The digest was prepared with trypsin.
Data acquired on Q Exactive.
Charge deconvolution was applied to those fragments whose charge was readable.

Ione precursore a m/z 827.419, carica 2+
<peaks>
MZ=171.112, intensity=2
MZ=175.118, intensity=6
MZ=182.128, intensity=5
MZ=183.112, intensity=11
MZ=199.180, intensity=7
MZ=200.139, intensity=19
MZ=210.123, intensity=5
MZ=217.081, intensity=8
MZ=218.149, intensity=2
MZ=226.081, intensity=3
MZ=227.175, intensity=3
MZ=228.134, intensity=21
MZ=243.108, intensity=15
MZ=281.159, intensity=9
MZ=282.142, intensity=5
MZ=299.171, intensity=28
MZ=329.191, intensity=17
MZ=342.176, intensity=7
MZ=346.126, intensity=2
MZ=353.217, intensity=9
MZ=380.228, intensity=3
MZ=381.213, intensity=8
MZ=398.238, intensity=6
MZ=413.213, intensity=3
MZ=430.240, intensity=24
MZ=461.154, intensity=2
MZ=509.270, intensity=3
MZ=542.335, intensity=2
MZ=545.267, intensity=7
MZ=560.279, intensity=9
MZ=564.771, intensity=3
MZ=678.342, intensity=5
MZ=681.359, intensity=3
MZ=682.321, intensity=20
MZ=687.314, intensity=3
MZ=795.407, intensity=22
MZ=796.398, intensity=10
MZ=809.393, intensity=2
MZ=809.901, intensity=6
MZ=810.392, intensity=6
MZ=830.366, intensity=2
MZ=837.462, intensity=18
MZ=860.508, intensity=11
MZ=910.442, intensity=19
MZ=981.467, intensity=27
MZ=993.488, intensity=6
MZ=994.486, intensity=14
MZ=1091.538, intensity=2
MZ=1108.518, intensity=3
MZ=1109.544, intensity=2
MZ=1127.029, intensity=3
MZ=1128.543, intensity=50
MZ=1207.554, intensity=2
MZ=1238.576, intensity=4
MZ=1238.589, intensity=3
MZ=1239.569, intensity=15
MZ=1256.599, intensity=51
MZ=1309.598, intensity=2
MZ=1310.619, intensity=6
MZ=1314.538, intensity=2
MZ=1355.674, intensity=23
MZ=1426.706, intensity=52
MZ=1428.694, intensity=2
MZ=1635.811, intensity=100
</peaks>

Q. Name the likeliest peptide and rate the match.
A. QVAVQFADLHDTPGR
Match confidence: firm

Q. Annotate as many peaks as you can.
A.
m/z 175.118: y1
m/z 329.191: y3
m/z 430.240: y4
m/z 545.267: y5
m/z 682.321: y6
m/z 795.407: y7
m/z 910.442: y8
m/z 981.467: y9
m/z 1128.543: y10
m/z 564.771: y10^2
m/z 1256.599: y11
m/z 1355.674: y12
m/z 678.342: y12^2
m/z 1426.706: y13
m/z 228.134: b2
m/z 299.171: b3
m/z 398.238: b4
m/z 413.213: y4-NH3
m/z 1238.589: y11-H2O
m/z 1239.569: y11-NH3
m/z 210.123: b2-H2O
m/z 281.159: b3-H2O
m/z 282.142: b3-NH3
m/z 380.228: b4-H2O
m/z 381.213: b4-NH3
m/z 509.270: b5-NH3
m/z 1207.554: b11-NH3
m/z 200.139: a2
m/z 171.112: int(VA)
m/z 217.081: int(DT)

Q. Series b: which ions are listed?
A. b2, b3 and b4.